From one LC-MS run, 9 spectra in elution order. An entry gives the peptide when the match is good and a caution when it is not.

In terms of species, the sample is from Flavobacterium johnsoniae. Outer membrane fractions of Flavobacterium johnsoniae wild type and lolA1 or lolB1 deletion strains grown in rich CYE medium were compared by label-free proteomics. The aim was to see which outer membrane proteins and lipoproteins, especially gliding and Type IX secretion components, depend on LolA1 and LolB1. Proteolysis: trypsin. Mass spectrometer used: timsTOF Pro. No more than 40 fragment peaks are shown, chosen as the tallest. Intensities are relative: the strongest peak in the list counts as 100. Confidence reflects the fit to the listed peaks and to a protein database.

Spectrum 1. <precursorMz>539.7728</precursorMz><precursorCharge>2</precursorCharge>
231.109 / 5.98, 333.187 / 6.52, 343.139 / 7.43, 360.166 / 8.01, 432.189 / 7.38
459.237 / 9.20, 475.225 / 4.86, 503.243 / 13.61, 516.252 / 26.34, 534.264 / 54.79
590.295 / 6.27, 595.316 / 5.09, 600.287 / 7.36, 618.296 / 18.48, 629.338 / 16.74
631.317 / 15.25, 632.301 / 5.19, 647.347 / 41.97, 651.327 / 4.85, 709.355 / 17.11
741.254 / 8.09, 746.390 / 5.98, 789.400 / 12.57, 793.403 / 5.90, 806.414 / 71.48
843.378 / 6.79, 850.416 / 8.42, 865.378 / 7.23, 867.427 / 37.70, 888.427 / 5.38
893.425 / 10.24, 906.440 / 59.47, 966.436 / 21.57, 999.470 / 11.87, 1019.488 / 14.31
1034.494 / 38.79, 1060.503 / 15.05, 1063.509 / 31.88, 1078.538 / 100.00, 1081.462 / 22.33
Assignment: unidentified

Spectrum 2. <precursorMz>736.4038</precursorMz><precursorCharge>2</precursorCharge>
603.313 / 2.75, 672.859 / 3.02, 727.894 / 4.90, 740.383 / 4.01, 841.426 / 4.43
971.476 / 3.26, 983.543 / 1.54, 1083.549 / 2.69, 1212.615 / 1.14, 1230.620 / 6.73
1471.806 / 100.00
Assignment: KIFLETHNISNR
How sure: very high
Mods: none | Share of listed intensity explained: 95% | Specificity: one end was not made by the enzyme
Annotation: y(5) = 603.313; y(6) = 740.383; y(7) = 841.426; y(9) = 1083.549; y(10) = 1230.620; b(8) = 983.543; y(10)-H2O = 1212.615; precursor-NH3++ = 727.894; precursor = 1471.806

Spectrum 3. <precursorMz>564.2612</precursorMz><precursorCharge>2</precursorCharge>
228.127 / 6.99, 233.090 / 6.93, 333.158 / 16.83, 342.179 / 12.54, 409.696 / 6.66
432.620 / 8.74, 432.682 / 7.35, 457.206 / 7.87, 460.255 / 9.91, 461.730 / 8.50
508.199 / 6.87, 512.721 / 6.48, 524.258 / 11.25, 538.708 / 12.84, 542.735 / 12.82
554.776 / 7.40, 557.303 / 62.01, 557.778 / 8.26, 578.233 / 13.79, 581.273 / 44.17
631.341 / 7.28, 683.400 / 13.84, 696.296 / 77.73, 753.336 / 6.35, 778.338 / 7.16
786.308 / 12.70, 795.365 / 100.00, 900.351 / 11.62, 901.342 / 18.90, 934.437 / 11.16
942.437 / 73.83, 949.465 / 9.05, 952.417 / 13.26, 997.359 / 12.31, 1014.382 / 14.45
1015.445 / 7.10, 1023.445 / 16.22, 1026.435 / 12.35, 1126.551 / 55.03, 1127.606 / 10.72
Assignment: NAFVN(+0.98)GYEGR
How sure: high
Mods: deamidation on N5 | Share of listed intensity explained: 43%
Annotation: y(4) = 524.258; y(5) = 581.273; y(6) = 696.296; y(7) = 795.365; y(8) = 942.437; b(3) = 333.158; y(7)-NH3 = 778.338

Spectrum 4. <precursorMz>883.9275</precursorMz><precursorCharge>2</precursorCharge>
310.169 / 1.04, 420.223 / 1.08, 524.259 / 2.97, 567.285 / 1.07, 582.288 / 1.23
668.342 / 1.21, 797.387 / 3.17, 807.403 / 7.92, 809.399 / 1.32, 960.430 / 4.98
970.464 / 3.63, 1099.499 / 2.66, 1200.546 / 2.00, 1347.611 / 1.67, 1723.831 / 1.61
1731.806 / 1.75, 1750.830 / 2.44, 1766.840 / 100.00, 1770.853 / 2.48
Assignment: AK(+57.02)YFTEYPAGSGQYK
How sure: very low
Lower-ranked matches: (+57.02)-AKYFTEYPAGSGQYK [very low]
Localization is not certain.
Annotation for the leading candidate: y(5) = 582.288; y(8) = 807.403; y(9) = 970.464; y(10) = 1099.499; y(11) = 1200.546; y(12) = 1347.611; b(3) = 420.223; b(4) = 567.285; b(5) = 668.342; b(6) = 797.387; b(7) = 960.430; precursor = 1766.840

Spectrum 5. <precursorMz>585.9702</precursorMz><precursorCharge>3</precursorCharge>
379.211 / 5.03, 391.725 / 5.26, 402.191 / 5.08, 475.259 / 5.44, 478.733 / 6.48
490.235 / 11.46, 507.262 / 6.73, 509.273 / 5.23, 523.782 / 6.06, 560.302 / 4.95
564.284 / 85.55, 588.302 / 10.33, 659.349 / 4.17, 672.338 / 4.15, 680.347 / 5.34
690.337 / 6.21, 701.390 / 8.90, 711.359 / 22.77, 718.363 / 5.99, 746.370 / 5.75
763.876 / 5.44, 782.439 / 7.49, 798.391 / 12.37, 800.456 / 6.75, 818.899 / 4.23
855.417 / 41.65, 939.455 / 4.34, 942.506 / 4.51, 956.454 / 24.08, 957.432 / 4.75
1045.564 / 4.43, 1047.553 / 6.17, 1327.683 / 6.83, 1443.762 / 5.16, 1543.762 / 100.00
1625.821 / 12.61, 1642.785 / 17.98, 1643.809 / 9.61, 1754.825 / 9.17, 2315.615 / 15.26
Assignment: LVSEK(+57.02)SVTGSFGQGFR
How sure: moderate
Annotation: y(3) = 379.211; y(4) = 507.262; y(5) = 564.284; y(6) = 711.359; y(7) = 798.391; y(8) = 855.417; y(9) = 956.454; y(9)++ = 478.733; y(12) = 1327.683; y(14) = 1543.762; b(6) = 701.390; b(7) = 800.456; b(10) = 1045.564; y(4)-NH3 = 490.235; y(9)-NH3 = 939.455; y(14)-NH3++ = 763.876; y(15)-NH3 = 1625.821; b(7)-H2O = 782.439; b(7)-H2O++ = 391.725; b(11)-NH3++ = 588.302; b(13)-H2O++ = 680.347

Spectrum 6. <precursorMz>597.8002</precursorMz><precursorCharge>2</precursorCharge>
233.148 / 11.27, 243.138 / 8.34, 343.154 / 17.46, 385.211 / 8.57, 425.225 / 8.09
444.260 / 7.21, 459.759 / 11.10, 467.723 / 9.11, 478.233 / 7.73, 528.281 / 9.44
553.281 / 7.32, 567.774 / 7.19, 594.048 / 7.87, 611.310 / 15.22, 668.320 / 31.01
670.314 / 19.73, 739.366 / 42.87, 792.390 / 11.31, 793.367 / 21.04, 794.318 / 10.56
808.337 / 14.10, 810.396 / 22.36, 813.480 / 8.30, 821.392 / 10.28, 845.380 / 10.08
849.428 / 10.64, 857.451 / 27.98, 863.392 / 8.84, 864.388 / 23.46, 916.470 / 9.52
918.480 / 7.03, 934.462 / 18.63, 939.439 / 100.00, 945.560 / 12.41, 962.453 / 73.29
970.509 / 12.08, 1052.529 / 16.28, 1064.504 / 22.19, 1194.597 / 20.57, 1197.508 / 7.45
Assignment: AAIEAAGGEAVTI, carrying a sodium ion in place of a proton (+21.982 Da) at an undetermined site
How sure: high
Annotation: y(2) = 233.148; y(6) = 611.310; y(7) = 668.320; y(8) = 739.366; y(9) = 810.396; y(10) = 939.439; y(11) = 1052.529; b(4) = 385.211; b(10) = 863.392; b(11) = 962.453; y(9)-H2O = 792.390; b(10)-H2O = 845.380; a(11) = 934.462; precursor = 1194.597

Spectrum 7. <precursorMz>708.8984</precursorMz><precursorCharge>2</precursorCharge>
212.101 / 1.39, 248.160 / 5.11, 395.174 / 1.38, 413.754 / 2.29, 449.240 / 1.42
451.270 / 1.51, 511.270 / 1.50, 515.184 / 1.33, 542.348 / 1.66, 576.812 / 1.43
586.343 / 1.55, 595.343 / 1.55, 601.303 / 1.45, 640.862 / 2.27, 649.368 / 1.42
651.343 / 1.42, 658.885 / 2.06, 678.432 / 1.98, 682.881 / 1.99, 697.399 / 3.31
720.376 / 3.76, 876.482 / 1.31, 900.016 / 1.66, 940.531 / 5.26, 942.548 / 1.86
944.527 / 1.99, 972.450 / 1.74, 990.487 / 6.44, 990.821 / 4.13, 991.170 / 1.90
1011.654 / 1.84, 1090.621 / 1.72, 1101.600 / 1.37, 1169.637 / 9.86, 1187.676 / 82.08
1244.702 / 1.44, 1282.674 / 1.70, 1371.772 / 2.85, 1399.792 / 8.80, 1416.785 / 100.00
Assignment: TQPTIRPIFDTK
How sure: moderate
Annotation: y(2) = 248.160; y(7) = 876.482; y(9) = 1090.621; y(10) = 1187.676; b(6) = 697.399; b(10) = 1169.637; y(11)-H2O++ = 649.368; b(2)-H2O = 212.101; b(10)-NH3++ = 576.812; precursor = 1416.785; int PTIRPI = 678.432

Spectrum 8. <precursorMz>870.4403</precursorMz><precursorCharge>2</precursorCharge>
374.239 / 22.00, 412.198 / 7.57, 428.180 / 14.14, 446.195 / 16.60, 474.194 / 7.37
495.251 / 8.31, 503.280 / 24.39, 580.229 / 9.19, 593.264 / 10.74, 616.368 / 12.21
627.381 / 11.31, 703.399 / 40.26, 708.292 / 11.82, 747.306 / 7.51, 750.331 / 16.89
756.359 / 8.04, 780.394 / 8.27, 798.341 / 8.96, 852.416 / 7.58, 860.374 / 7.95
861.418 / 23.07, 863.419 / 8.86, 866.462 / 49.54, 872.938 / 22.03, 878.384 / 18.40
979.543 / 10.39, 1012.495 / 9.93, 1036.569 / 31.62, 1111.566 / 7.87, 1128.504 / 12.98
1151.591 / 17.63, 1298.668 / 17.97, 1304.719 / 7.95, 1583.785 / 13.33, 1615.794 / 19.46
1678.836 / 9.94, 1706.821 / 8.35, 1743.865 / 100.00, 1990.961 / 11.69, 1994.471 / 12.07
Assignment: GVATGDQVQEIFNYAK
How sure: moderate
Annotation: y(4) = 495.251; y(8) = 1012.495; y(9) = 1111.566; y(14) = 1583.785; precursor-H2O++ = 861.418

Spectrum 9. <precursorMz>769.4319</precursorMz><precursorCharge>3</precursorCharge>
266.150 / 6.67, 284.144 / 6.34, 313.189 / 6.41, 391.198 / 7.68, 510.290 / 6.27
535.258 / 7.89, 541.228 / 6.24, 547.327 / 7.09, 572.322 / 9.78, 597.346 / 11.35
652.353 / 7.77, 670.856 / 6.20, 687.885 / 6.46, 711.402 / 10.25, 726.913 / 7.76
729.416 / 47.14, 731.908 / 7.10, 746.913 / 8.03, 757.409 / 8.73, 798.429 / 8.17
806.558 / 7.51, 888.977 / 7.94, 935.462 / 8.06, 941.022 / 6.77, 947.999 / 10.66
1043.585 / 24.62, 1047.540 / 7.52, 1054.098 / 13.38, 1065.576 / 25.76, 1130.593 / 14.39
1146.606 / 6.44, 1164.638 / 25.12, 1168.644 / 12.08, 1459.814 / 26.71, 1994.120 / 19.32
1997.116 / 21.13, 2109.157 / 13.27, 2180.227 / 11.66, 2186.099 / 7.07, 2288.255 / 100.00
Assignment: QALVQIYNIVVGASVPVSLDAK with a sodium ion in place of a proton (+21.982 Da); the site is not settled
How sure: low
Annotation: y(11) = 1065.576; y(12) = 1164.638; y(18)++ = 947.999; y(19) = 1994.120; y(20)++ = 1054.098; b(3) = 313.189; b(9) = 1043.585; y(11)-H2O = 1047.540; y(12)-H2O = 1146.606; int IYN = 391.198